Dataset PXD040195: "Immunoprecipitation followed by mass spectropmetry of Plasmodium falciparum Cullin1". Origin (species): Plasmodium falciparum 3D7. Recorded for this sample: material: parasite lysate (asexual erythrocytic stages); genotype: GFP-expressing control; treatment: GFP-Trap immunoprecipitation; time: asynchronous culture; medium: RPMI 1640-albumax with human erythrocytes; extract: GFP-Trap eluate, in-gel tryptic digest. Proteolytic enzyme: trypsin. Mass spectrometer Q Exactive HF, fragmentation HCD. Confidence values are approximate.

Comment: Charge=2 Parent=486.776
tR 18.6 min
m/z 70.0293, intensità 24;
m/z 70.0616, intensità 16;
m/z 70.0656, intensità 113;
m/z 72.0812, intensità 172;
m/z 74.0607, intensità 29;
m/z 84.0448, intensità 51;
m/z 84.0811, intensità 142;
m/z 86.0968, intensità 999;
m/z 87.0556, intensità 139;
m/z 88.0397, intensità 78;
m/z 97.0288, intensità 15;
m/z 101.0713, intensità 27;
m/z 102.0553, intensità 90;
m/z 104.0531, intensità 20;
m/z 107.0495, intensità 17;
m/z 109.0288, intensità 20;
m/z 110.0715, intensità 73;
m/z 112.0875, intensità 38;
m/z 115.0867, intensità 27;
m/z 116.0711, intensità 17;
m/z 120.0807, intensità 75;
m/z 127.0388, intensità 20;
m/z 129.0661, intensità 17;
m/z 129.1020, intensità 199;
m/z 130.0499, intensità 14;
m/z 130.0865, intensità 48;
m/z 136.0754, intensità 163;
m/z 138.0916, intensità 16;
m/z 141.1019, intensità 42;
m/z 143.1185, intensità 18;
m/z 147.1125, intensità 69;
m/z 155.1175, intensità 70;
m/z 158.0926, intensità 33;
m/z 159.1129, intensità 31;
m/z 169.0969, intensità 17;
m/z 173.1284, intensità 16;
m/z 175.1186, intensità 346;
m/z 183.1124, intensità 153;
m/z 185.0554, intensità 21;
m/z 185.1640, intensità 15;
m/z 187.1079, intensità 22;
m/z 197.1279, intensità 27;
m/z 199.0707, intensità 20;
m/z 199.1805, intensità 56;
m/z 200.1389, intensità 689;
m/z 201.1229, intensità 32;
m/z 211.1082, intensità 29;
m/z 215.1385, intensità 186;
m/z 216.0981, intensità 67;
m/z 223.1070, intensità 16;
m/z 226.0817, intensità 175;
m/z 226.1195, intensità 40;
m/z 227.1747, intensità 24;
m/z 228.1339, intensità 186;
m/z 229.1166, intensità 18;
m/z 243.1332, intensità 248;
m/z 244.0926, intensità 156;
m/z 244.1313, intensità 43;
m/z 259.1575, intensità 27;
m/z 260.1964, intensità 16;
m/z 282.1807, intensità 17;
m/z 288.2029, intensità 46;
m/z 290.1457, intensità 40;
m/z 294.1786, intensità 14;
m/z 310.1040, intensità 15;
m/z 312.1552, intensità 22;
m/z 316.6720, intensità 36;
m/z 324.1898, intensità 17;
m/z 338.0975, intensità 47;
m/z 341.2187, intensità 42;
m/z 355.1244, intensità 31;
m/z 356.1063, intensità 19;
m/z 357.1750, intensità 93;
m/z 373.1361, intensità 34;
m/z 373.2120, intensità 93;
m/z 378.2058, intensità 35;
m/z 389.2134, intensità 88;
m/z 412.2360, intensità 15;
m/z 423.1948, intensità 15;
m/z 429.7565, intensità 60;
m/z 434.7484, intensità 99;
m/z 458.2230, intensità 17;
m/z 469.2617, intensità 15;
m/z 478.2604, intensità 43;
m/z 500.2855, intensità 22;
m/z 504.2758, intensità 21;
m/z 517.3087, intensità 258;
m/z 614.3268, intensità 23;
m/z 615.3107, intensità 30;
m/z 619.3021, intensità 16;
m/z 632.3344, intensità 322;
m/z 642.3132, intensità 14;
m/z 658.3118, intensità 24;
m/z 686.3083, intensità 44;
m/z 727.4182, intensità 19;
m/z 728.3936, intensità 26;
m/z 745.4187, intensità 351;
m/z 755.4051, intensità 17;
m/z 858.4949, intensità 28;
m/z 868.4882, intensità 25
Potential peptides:
#1 NLLDKVDR: 0.99
Mods: none; Molecular formula: C41H73N13O14; Matched intensity: 58%; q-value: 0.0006; Protein: Phosphoglycerate kinase (PGK, P27362); Location: 225-232; Taxon: Plasmodium falciparum
Identified fragments: 86.0968 -> L/I immonium, 200.1389 -> a2, 745.4187 -> y6, 175.1186 -> y1, 632.3344 -> y5, 517.3087 -> y4, 228.1339 -> b2, 72.0812 -> V immonium, 84.0811 -> K-NH3 immonium, 87.0556 -> a1, 373.2120 -> y6++, 389.2134 -> y3, 88.0397 -> D immonium, 429.7565 -> y7++, 199.1805 -> int LL-CO, 478.2604 -> precursor-NH3++, 341.2187 -> b3, 290.1457 -> y2, 112.0875 -> R-NH3 immonium, 316.6720 -> y5++, 158.0926 -> y1-NH3, 201.1229 -> int LD-CO, 615.3107 -> y5-NH3, 211.1082 -> b2-NH3, 858.4949 -> y7, 259.1575 -> y4++, 728.3936 -> y6-NH3, 227.1747 -> int LL, 614.3268 -> y5-H2O, 500.2855 -> y4-NH3, 229.1166 -> int LD, 458.2230 -> int DKVD, 324.1898 -> b3-NH3